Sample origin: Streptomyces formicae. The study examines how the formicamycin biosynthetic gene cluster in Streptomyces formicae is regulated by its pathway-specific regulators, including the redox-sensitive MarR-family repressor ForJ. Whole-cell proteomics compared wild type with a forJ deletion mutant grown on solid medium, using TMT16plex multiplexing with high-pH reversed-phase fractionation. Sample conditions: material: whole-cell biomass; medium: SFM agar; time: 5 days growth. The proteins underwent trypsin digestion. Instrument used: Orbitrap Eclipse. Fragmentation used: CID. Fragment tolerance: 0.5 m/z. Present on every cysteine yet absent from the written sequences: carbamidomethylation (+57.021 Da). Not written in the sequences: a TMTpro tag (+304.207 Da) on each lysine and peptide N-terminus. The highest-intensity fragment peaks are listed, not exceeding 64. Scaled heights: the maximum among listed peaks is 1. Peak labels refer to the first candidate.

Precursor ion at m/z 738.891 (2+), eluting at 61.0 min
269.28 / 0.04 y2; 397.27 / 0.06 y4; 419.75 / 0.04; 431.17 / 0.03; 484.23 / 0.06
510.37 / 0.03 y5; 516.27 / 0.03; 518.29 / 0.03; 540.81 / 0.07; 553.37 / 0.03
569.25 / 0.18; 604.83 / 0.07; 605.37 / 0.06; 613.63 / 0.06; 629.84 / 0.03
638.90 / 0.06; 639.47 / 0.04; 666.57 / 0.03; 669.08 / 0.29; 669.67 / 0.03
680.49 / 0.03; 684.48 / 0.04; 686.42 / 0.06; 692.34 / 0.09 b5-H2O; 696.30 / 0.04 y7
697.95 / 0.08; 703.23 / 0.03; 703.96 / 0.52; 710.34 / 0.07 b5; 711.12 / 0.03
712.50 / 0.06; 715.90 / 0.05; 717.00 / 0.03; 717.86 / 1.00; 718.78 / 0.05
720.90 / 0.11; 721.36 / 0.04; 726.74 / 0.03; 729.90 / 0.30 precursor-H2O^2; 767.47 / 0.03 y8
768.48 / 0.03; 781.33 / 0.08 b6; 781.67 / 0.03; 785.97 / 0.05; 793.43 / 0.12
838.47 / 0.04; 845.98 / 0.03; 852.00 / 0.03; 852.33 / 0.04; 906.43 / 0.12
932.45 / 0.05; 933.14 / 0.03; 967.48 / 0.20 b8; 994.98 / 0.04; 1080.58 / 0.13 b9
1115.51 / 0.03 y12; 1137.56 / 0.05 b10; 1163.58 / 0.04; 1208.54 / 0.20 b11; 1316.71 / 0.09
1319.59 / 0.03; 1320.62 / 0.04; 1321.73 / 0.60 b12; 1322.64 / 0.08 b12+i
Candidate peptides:
- GYGGAAGEIGALH: 0.99
PTMs: only the fixed ones
Molecular formula: C59[13C]7H102N16[15N]2O20
Bonds covered: 8 of 12
Precursor neutral mass: 1475.767 Da
Specificity: one end was not made by the enzyme
Residues whose order the peaks leave open: Y2-A5, G7-E8